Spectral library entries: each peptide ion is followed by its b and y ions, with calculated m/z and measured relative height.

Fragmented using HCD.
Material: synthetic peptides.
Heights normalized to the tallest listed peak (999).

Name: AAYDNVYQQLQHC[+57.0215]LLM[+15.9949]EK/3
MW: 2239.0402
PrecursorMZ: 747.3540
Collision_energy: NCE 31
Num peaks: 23
143.0815 291 b2
147.1128 200 y1
276.1554 109 y2
306.1448 36 b3
421.1718 54 b4
423.1908 236 y3
535.2147 36 b5
536.2748 109 y4
594.2992 127 y9²⁺
634.2831 109 b6
649.3589 54 y5
658.3285 54 y10²⁺
722.3578 200 y11²⁺
803.8895 999 y12²⁺
809.3896 272 y6
853.4236 200 y13²⁺
910.4451 291 y14²⁺
946.4485 272 y7
967.9586 381 y15²⁺
1049.4902 272 y16²⁺
1074.5071 127 y8
1187.5912 91 y9
1315.6497 54 y10

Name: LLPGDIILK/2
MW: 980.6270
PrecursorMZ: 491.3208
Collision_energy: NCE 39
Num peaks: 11
147.1128 629 y1
227.1754 470 b2
260.1969 549 y2
373.2809 350 y3
378.2367 919 y7²⁺
486.3650 240 y4
496.2766 999 b5
601.3920 140 y5
609.3607 160 b6
658.4134 759 y6
755.4662 779 y7

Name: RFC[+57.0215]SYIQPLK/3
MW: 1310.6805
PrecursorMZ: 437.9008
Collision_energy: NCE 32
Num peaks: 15
147.1128 370 y1
179.1284 10 y3²⁺
232.6074 160 b3²⁺
260.1969 230 y2
304.1768 170 b2
357.2496 999 y3
464.2075 270 b3
485.3082 100 y4
551.2395 789 b4
598.3923 310 y5
714.3028 579 b5
761.4556 80 y6
827.3868 110 b6
848.4876 20 y7
955.4454 30 b7